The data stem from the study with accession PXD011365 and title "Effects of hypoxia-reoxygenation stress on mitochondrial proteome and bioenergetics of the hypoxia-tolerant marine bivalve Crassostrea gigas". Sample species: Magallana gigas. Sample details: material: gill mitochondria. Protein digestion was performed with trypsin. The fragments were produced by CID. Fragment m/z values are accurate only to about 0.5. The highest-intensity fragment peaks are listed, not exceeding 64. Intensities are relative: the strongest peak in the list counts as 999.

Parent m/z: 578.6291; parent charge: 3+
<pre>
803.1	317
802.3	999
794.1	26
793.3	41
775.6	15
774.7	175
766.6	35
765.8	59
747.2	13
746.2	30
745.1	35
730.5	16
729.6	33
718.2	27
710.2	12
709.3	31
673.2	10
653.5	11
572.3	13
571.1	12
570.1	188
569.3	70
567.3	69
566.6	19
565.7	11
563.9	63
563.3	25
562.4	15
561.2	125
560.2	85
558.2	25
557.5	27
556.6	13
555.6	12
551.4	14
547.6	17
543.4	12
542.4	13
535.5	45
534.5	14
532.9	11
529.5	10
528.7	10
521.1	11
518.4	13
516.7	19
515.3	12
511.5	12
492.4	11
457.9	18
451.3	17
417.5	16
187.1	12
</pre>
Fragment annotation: b5+ 558.2, b13++ 745.1, y13++ 774.7, b14++ 802.3
Match: SVLEEKM[+15.9949]PLRSDSNI (near certain)
Molecular formula: C72H124N20O27S
Monoisotopic mass: 1732.8666 Da
Intensity explained: 42%
Bond coverage: 4 of 14
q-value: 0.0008
Protein's organism: Magallana gigas
Precursor neutral mass: 1732.865 Da
Order not shown by the fragments: S1-V2, L3-E5, K6-S13